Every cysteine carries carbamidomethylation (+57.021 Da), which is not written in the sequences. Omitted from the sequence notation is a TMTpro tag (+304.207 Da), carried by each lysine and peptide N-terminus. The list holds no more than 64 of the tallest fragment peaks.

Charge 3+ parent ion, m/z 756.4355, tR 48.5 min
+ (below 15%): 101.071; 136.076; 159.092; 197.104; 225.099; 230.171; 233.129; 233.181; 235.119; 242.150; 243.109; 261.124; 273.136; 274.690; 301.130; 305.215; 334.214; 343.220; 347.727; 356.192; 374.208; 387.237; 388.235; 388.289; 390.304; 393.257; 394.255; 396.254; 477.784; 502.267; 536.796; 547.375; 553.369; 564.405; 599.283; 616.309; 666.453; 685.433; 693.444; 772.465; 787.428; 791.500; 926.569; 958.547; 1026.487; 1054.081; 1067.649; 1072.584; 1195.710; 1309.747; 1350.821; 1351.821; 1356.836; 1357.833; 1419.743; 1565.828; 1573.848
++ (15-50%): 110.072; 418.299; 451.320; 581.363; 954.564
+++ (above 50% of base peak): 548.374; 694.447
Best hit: IYLPYLQNWSHPK (firm, 99%)
Modifications: only the fixed ones | Calculated monoisotopic mass: 2266.2760 Da | Precursor mass error: +3.8 ppm | Explained intensity: 85% | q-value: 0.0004 | Species: Homo sapiens | Residues whose order the peaks leave open: none
Peaks accounted for: 101.07 = Imm-Q | 110.07 = Imm-H | 136.08 = Imm-Y | 159.09 = Imm-W | 197.10 = int SH-CO | 225.10 = int SH | 233.13 = int PY-CO | 235.12 = int HP | 242.15 = int LQ | 243.11 = int QN | 261.12 = int PY | 273.14 = int NW-CO | 274.69 = y2++ | 301.13 = int NW | 305.22 = whole tag | 343.22 = y3++ | 356.19 = int LQN | 374.21 = int YLP | 390.30 = a1+ | 418.30 = b1+ | 451.32 = y1+ | 502.27 = int PYLQ | 536.80 = y6++ | 548.37 = y2+ | 553.37 = a2+ | 581.36 = b2+ | 616.31 = int PYLQN | 666.45 = a3+ | 685.43 = y3+ | 694.45 = b3+ | 772.47 = y4+ | 787.43 = y10++ | 791.50 = b4+ | 926.57 = a5+ | 954.56 = b5+ | 958.55 = y5+ | 1067.65 = b6+ | 1072.58 = y6+ | 1195.71 = b7+ | 1309.75 = b8+ | 1565.83 = b10-NH3+ | 1573.85 = y10+

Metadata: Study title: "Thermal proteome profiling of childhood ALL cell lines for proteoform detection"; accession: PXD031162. The specimen is from Homo sapiens. Sample conditions: material: cells; health: childhood B cell precursor acute lymphoblastic leukemia; extract: soluble protein after heat treatment; fraction: 56. Proteins were digested with trypsin. Fragmentation by HCD; spectra measured on Q Exactive HF.